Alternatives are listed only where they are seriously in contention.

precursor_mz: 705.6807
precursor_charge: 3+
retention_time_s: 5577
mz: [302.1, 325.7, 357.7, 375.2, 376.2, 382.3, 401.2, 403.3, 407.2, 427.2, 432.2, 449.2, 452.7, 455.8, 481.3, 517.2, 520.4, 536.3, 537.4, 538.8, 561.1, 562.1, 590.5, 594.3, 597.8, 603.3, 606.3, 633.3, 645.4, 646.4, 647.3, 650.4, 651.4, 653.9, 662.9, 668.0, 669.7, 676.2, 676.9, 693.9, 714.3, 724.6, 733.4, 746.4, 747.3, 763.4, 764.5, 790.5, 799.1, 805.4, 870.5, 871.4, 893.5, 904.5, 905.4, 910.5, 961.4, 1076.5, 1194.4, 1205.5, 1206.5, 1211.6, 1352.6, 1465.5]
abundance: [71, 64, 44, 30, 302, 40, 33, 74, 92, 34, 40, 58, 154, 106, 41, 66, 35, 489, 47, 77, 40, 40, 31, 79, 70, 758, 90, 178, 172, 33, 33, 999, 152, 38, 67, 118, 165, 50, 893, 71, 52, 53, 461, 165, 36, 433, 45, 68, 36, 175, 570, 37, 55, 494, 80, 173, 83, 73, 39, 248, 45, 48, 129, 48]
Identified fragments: y1 at 376.2, y2 at 536.3, y3 at 650.4, y3++ at 325.7, y4 at 763.4, y4++ at 382.3, y5 at 910.5, y5++ at 455.8, y6++ at 520.4, y8 at 1211.6, y8++ at 606.3, b3 at 517.2, b4 at 645.4, b5 at 805.4, b6 at 904.5, b6++ at 452.7, b7 at 961.4, b7++ at 481.3, b8 at 1076.5, b8++ at 538.8, b9 at 1205.5, b9++ at 603.3, b10 at 1352.6, b10++ at 676.9, b11 at 1465.5, b11++ at 733.4, b12++ at 790.5, b13++ at 870.5, y3-NH3 at 633.3, y4-NH3 at 746.4, y5-NH3 at 893.5, b9-H2O++ at 594.3, b10-H2O++ at 668.0, y2 iso1 at 537.4, b4 iso1 at 646.4, y3 iso1 at 651.4, y4-NH3 iso1 at 747.3, y4 iso1 at 764.5, b6 iso1 at 905.4, b9 iso1 at 1206.5
Putative peptide: (tmt)-ESAQC(cam)VGDEFLNC(cam)K(tmt)
Assignment confidence: 0.99
Chemical formula: C83[13C]8H145N21[15N]2O30S2
Share of listed intensity explained: 87%
Backbone bonds with an ion: 11 of 13
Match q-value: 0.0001
Source protein: Sorting nexin-8 (SNX8, Q9Y5X2)
Taxon: Homo sapiens
Measured neutral mass: 2114.020 Da
Order taken from the database: E1-A3

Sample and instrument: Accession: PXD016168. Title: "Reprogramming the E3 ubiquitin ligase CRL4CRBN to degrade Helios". In terms of species, the sample is from Homo sapiens. The sample: run type: fraction series; strain: Jurkat; material: cells; health: T-cell acute lymphoblastic leukemia cell line; time: 4 hours; tmt channels: vehicle (DMSO) x3, ALV1 1 µM, ALV2 1 µM; fraction: 3. Peptides were generated by digestion with trypsin. Instrument and fragmentation method: Orbitrap Fusion Lumos, CID. Fragment m/z values are accurate only to about 0.5.